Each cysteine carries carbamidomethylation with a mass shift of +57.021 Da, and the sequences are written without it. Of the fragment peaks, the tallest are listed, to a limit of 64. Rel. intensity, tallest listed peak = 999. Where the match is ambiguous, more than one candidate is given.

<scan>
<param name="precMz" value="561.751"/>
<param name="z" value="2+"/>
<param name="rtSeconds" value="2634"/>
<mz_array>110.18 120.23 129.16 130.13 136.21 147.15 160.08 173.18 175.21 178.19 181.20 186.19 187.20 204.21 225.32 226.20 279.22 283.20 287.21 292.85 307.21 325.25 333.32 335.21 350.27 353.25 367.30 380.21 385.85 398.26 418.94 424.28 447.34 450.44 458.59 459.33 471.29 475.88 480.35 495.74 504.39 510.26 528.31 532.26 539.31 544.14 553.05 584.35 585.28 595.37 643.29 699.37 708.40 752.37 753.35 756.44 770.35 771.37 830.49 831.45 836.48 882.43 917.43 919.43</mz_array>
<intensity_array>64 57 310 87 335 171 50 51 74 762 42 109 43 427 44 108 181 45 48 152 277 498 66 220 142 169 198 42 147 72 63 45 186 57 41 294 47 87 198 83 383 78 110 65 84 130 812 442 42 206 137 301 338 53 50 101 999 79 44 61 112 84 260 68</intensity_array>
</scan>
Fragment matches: 175.21: y1+ +R | 333.32: y3+ +TG | 447.34: y4+ +N | 584.35: y5+ +H | 292.85: y5++ | 699.37: y6+ +D | 350.27: y6++ | 770.35: y7+ +A | 385.85: y7++ | 917.43: y8+ +F | 459.33: y8++ | 353.25: b2+ +[Acetyl]-YF | 424.28: b3+ +A | 539.31: b4+ +D | 752.37: y7-H2O+ | 335.21: b2-H2O+ | 178.19: a1+ | 325.25: a2+ | 553.05: precursor-H2O++ | 110.18: imm. H | 120.23: imm. F | 136.21: imm. Y | 585.28: y5+ isotope | 771.37: y7+ isotope
ID: [Acetyl]-YFADHNTGR, 0.80; alternatively anything else, 0.20

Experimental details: The sample: organism: Salmonella enterica serovar Typhimurium; material: cells; medium: M9CA medium with glucose. Cleaved with trypsin. Instrument used: Orbitrap Fusion Lumos. MS2 resolution: low (0.5 m/z tolerance).